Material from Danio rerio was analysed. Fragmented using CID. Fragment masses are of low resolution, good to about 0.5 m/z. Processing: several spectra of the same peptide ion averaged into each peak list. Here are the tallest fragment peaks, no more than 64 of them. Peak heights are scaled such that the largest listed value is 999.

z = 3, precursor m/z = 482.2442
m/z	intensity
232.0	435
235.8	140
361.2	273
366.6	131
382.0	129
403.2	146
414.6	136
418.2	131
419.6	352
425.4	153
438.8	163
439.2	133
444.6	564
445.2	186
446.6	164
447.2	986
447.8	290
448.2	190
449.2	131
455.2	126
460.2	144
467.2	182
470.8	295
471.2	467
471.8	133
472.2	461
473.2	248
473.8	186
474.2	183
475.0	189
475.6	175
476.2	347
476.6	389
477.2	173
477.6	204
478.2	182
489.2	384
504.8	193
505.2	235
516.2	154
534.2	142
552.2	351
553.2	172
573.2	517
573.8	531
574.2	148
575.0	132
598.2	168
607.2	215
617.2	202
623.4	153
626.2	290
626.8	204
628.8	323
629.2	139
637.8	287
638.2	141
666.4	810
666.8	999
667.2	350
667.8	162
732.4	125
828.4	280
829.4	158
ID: LGEHDIYKQEGR, 0.99
Modified residues: none
Chemical formula: C62H97N19O21
Explained intensity: 38%
Cleavages seen: 9 of 11
Annotation: [(232.0, "y(2)"), (361.2, "y(3)"), (414.6, "b(7)++"), (444.6, "y(11)+++"), (447.2, "y(7)++"), (476.6, "precursor-H2O+++"), (489.2, "y(4)"), (505.2, "y(8)++"), (552.2, "b(5)"), (553.2, "b(5) M+1"), (573.2, "y(9)++"), (607.2, "b(10)++"), (637.8, "y(10)++"), (666.8, "y(11)++"), (828.4, "b(7)"), (829.4, "b(7) M+1")]